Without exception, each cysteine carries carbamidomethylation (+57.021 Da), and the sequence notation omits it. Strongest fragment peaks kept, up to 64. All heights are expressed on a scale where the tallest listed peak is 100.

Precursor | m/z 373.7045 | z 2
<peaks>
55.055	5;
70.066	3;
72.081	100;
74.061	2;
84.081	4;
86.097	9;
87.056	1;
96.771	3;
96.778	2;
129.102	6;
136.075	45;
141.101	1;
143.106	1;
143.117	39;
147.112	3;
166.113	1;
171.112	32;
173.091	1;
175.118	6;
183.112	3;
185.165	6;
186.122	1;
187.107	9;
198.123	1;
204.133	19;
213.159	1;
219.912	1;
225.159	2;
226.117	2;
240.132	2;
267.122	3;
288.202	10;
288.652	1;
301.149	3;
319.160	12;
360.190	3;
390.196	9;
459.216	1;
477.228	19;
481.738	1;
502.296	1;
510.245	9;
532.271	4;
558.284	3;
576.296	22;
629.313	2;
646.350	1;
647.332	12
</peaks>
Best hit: VAVSAN[Deamidated]GK - 0.99
Modifications: deamidation on N6; Elemental formula: C31H55N9O12; Monoisotopic mass: 745.3970 Da; Cleavages seen: 7 of 7; Observed mass: 745.394 Da; Order not shown by the fragments: none
Peak assignments: 72.081 = imm V, 143.117 = a2, 171.112 = b2, 576.296 = y6, 477.228 = y5, 204.133 = y2, 647.332 = y7, 319.160 = y3, 187.107 = y2-NH3, 390.196 = y4, 129.102 = y1-H2O, 84.081 = imm K-NH3, 147.112 = y1, 558.284 = y6-H2O, 301.149 = y3-H2O, 459.216 = y5-H2O, 186.122 = y2-H2O, 288.652 = y6++

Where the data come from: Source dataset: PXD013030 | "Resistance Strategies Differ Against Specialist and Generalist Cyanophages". Experimental condition: organism: Synechococcus; treatment: cyanophage infection. Cleaved with trypsin. Instrument = Q Exactive; fragmentation = HCD.